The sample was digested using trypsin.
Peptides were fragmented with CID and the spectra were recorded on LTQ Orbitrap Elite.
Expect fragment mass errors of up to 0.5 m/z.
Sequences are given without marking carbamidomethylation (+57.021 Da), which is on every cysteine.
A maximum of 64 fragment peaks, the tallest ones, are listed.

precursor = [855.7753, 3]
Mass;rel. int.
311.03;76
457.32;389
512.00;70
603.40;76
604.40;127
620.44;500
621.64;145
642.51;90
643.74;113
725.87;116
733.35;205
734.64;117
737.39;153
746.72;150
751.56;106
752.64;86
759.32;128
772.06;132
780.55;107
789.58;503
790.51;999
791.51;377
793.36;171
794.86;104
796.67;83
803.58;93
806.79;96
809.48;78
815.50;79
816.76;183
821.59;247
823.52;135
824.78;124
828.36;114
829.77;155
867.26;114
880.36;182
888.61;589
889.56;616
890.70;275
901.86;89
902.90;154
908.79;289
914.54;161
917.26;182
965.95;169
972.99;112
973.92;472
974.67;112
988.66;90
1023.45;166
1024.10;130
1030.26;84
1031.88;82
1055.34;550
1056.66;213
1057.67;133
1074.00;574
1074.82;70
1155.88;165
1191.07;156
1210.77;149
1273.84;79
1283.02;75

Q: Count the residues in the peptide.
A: 23 residues long.

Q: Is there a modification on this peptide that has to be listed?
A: Modifications to report: none.

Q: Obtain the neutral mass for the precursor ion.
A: 2564.304 Da, found by subtracting 1.00728 from the m/z and multiplying the difference by 3.

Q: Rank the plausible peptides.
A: GQAYTTQDADRIEQVVGLYPNVK 99%

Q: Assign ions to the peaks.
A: y5^2 (311.03) | y4 (457.32) | y5-NH3 (603.40) | b11^2 or b6-H2O (604.40) | y5 (620.44) | b7-NH3 or y6 (733.35) | b14-H2O^2 (780.55) | b14^2 (789.58) | y7 (790.51) | y7 M+1 (791.51) | y14^2 (815.50) | b16^2 (888.61) | y8 (889.56) | y8 M+1 (890.70) | y16^2 (908.79) | b17^2 (917.26) | b18^2 (973.92) | y9 (988.66) | a10 or y18^2 (1023.45) | b19^2 (1055.34) | y19^2 (1074.00)

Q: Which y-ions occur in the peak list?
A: y4, y5, y7, y8, y9, y14, y16 and y19.

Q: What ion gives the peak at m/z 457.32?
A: m/z: 457.32 | Ion: y4 | Description: the last 4 residues (PNVK), charge 1+

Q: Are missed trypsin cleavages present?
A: Missed sites: 1, after R11.

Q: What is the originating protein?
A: Protein transporter, outer bacterial membrane secretin (Secretin) family (MXAN_3106, Q1D7R4, Myxococcus xanthus), residues 130 to 152.